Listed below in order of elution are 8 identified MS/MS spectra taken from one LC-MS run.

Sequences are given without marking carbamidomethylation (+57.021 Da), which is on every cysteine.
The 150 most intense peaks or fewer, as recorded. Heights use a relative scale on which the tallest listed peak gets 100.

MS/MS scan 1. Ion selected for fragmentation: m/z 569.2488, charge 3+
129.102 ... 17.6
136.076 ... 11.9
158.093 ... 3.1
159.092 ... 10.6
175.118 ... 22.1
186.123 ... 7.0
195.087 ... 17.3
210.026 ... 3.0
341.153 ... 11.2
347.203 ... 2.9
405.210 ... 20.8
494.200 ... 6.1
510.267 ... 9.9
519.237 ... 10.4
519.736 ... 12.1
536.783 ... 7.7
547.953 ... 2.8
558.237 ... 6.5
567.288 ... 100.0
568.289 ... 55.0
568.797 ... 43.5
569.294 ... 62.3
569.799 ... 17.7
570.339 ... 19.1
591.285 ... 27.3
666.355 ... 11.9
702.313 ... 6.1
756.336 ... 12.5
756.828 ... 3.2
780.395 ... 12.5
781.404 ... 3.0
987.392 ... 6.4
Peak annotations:
175.118 y1 +R
405.210 y3 +TE
591.285 y4 +W
756.336 y12^2
195.087 b2 +GH
987.392 b9
494.200 b9^2
558.237 b10^2 +Q
158.093 y1-NH3
702.313 y5-NH3
519.237 b5-H2O
136.076 imm(Y)
159.092 imm(W)
Proposed sequence: GHDRAYGDDQWTER
Match probability: 90%
Alternative assignments: nothing close
Formula: C71H100N24O26
Monoisotopic mass: 1704.7241 Da
Protein: L-threonine aldolase (ltaE, Q88R13)
Measured neutral mass: 1704.725 Da

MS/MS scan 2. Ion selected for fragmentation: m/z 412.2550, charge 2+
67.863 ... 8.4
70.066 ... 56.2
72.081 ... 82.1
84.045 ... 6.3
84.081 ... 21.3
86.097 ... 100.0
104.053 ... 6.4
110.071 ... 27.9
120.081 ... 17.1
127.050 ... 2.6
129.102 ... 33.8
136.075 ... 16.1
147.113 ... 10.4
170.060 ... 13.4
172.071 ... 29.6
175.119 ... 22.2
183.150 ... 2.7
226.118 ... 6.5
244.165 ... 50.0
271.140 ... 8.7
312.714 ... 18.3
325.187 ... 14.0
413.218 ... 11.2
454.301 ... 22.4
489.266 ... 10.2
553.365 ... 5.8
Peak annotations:
147.113 y1 +K
244.165 y2 +P
454.301 y4 +PL
553.365 y5 +V
172.071 b2 +GN
271.140 b3 +V
129.102 y1-H2O
70.066 imm(P)
72.081 imm(V)
84.081 imm(K-NH3)
86.097 imm(L/I)
Proposed sequence: GNVVPLPK
Match probability: 99%
Alternative assignments: nothing close
Formula: C38H66N10O10
Monoisotopic mass: 822.4963 Da
Protein: Uncharacterized protein (PP_5399, Q88BY8)
Measured neutral mass: 822.495 Da

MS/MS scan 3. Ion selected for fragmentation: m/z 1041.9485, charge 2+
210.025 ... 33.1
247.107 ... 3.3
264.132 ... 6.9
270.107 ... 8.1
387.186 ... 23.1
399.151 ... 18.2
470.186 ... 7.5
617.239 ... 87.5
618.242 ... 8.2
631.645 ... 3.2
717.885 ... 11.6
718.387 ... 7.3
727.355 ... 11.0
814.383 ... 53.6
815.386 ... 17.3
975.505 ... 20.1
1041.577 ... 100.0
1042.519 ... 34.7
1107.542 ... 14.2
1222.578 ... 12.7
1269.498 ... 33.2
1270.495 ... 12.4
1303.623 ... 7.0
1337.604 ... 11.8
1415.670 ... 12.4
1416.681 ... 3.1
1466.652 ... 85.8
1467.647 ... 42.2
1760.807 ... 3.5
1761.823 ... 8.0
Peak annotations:
617.239 y6
1269.498 y12
727.355 b6
814.383 b7 +S
1107.542 b10 +PPV
1222.578 b11 +D
1337.604 b12 +D
1466.652 b13 +E
270.107 PGD internal
399.151 DEPG internal
470.186 PGDEA internal
618.242 y6+i
815.386 b7+i
1270.495 y12+i
1467.647 b13+i
Proposed sequence: RPWSEASPPVDDEPGDEAE
Match probability: 90%
Alternative assignments: nothing close
Formula: C88H127N23O36
Monoisotopic mass: 2081.8814 Da
Protein: Lipoprotein (PP_1146, Q88NQ9)
Measured neutral mass: 2081.882 Da

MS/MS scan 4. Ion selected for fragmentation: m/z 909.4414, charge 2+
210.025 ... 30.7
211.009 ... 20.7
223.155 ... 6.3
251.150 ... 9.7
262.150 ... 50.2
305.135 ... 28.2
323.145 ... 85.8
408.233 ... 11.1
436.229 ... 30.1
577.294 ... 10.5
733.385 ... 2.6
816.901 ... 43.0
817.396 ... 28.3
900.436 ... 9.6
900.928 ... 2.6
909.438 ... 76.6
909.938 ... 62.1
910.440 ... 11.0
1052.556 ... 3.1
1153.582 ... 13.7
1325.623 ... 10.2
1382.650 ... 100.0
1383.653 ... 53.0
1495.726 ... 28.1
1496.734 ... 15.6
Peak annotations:
262.150 y2 +SR
577.294 y5 +SID
733.385 y7 +GV
1153.582 y11
1325.623 y13 +GD
1382.650 y14 +G
1495.726 y15 +I
816.901 y16^2 +H
323.145 b3 +GQH
436.229 b4 +I
305.135 b3-H2O
408.233 a4
900.436 precursor-H2O^2
909.438 precursor^2
223.155 HI-CO internal
251.150 HI internal
817.396 y16^2+i
909.938 precursor^2+i
910.440 precursor^2+2i
1383.653 y14+i
1496.734 y15+i
Proposed sequence: GQHIGGDATFTGVSIDSR
Match probability: 90%
Alternative assignments: nothing close
Formula: C76H120N24O28
Monoisotopic mass: 1816.8704 Da
Protein: UDP-N-acetylmuramoyl-tripeptide--D-alanyl-D-alanine ligase (murF, Q88N80)
Measured neutral mass: 1816.868 Da

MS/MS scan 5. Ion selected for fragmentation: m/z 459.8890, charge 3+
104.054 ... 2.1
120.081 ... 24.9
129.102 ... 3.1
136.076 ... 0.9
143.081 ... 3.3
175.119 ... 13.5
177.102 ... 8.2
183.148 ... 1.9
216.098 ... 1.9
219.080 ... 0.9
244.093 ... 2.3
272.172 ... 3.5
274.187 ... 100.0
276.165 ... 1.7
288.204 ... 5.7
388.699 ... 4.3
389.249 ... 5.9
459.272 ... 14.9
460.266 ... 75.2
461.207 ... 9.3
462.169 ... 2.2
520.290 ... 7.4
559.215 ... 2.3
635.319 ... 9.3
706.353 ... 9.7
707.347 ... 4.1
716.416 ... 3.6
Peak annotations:
175.119 y1 +R
276.165 y2 +T
389.249 y3 +L
520.290 y4 +M
635.319 y5 +D
706.353 y6 +A
219.080 b2 +SM
462.169 b4 +QD
559.215 b5 +P
461.207 DMLT internal
104.054 imm(M)
Proposed sequence: SMQDPLADMLTR
Match probability: 99%
Alternative assignments: nothing close
Formula: C56H96N16O20S2
Monoisotopic mass: 1376.6428 Da
Protein: Small ribosomal subunit protein uS8 (rpsH, Q88QM1)
Measured neutral mass: 1376.645 Da

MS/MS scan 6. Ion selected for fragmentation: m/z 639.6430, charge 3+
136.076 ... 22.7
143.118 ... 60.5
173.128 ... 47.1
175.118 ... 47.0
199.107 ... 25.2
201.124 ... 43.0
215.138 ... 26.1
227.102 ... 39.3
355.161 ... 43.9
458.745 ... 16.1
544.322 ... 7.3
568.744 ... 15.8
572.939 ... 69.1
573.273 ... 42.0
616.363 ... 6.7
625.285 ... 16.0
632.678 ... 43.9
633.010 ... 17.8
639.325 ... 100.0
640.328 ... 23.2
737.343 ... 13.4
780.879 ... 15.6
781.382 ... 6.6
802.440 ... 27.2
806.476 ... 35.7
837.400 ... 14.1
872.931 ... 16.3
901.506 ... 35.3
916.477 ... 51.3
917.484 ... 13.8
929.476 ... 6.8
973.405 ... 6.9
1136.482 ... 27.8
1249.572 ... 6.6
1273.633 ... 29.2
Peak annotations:
175.118 y1 +R
973.405 y8
1136.482 y9 +Y
568.744 y9^2
1249.572 y10 +L
625.285 y10^2
572.939 y14^3
201.124 b2 +LS
737.343 y12-NH3^2
1273.633 b11-NH3
173.128 a2
355.161 PEQ internal
136.076 imm(Y)
573.273 y14^3+i
Proposed sequence: LSPEQILYTMNHAEDR
Match probability: 90%
Alternative assignments: nothing close
Formula: C82H129N23O28S
Monoisotopic mass: 1915.9098 Da
Protein: Medium-chain-fatty-acid CoA ligase (PP_0763, Q88PT5)
Measured neutral mass: 1915.907 Da

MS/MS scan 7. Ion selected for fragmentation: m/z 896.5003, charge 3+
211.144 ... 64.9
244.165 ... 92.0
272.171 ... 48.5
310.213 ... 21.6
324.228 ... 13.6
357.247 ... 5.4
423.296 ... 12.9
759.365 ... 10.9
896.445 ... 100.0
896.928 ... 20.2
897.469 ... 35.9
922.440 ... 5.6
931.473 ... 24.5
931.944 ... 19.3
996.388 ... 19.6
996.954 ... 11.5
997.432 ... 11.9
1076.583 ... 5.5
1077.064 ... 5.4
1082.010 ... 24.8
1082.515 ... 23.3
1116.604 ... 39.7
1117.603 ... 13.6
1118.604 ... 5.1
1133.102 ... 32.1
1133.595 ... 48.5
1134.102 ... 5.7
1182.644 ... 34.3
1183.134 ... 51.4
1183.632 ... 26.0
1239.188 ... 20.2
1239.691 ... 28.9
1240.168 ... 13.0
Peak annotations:
244.165 y2 +PK
357.247 y3 +L
1116.604 y10
1133.102 y20^2
1182.644 y21^2 +V
1239.188 y22^2 +I
211.144 b2 +LP
324.228 b3 +I
423.296 b4 +V
310.213 PIV internal
1117.603 y10+i
1118.604 y10+2i
1133.595 y20^2+i
1134.102 y20^2+2i
1239.691 y22^2+i
Proposed sequence: LPIVITRPFNYTGVGQAENFLLPK
Match probability: 90%
Alternative assignments: nothing close
Formula: C127H199N31O33
Monoisotopic mass: 2686.4847 Da
Protein: Oxidoreductase Rmd (rmd, Q88LX7)
Measured neutral mass: 2686.479 Da

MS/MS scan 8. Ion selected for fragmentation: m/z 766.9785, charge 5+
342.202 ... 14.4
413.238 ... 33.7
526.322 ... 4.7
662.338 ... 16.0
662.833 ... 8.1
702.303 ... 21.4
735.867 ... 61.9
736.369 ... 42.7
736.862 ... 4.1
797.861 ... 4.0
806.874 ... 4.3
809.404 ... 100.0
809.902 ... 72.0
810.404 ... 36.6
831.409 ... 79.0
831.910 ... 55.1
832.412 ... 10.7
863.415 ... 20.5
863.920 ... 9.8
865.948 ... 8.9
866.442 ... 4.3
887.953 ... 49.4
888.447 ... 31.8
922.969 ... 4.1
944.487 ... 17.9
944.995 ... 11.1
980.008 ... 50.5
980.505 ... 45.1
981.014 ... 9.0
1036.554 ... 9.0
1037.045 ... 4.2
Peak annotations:
1036.554 y9
662.338 y12^2 +SAE
735.867 y13^2 +F
809.404 y14^2 +F
865.948 y15^2 +L
922.969 y16^2 +N
980.008 y17^2 +N
702.303 b6
806.874 b15^2
863.415 b16^2 +L
797.861 b15-H2O^2
736.369 y13^2+i
809.902 y14^2+i
810.404 y14^2+2i
863.920 b16^2+i
866.442 y15^2+i
980.505 y17^2+i
981.014 y17^2+2i
Proposed sequence: MMRPGEPPTKDAAETLFNNLFFSAERYDLSAVGR
Match probability: 90%
Alternative assignments: nothing close
Formula: C169H260N46O52S2
Monoisotopic mass: 3829.8556 Da
Protein: DNA-directed RNA polymerase subunit beta (rpoB, Q88QP2)
Measured neutral mass: 3829.856 Da

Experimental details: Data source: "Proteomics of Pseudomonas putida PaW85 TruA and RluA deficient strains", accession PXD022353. Biological source: Pseudomonas putida KT2440. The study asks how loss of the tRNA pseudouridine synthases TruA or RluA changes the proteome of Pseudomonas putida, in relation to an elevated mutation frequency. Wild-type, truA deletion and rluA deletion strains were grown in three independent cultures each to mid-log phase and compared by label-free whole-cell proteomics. Recorded for this sample: strain: PaW85 (KT2440 isogenic); material: whole cells; genotype: wild type; medium: M9 glucose + casamino acids; time: mid-log phase. Digest: trypsin. Acquisition instrument: LTQ Orbitrap XL.